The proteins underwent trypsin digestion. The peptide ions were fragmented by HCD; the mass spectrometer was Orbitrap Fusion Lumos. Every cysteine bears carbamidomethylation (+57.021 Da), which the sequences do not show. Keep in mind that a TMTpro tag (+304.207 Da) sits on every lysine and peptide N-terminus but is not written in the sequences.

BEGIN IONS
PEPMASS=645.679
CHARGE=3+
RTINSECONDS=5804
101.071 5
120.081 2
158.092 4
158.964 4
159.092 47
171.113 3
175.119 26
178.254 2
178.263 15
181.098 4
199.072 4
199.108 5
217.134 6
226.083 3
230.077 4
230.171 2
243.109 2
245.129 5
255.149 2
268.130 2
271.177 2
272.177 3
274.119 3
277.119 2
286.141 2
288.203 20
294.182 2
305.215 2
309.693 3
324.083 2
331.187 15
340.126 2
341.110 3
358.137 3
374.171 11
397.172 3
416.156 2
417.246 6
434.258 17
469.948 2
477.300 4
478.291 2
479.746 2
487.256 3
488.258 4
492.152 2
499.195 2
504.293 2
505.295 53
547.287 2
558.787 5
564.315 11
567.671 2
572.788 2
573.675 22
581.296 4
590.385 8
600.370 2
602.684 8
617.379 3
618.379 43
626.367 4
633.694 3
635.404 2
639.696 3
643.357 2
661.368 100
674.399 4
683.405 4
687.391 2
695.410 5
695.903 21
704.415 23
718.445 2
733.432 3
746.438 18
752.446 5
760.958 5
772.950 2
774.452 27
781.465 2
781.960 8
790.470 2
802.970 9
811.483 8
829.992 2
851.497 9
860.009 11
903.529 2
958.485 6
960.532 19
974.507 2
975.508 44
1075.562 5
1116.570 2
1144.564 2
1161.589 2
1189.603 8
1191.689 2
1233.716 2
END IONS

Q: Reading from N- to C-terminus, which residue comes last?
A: Arginine, written R.

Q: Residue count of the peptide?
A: 13 residues long.

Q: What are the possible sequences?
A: EALQNDWLPFELR
How sure: 0.90

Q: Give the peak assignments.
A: y(5) 661.368; b(2) 505.295; W immonium 159.092; b(6) 975.508; b(3) 618.379; y(6) 774.452; y(1) 175.119; y(2) 288.203; y(7) 960.532; b(4) 746.438; b(1) 434.258; y(5)++ 331.187; y(4) 564.315; int. PFE 374.171; y(9) 1189.603; a(3) 590.385; int. PF-CO 217.134; b(6)-NH3 958.485; y(3) 417.246; int. PF 245.129; Q immonium 101.071; y(8) 1075.562; y(1)-NH3 158.092; a(2) 477.300; int. ND 230.077; int. LPFE 487.256; int. QND 358.137; int. NDW 416.156; intact tag 305.215; b(7) 1161.589; b(7)-NH3 1144.564; b(3)-H2O 600.370; F immonium 120.081; y(2)-NH3 271.177; a(4) 718.445; int. FE 277.119; int. QN 243.109; y(5)-H2O 643.357; y(4)-NH3 547.287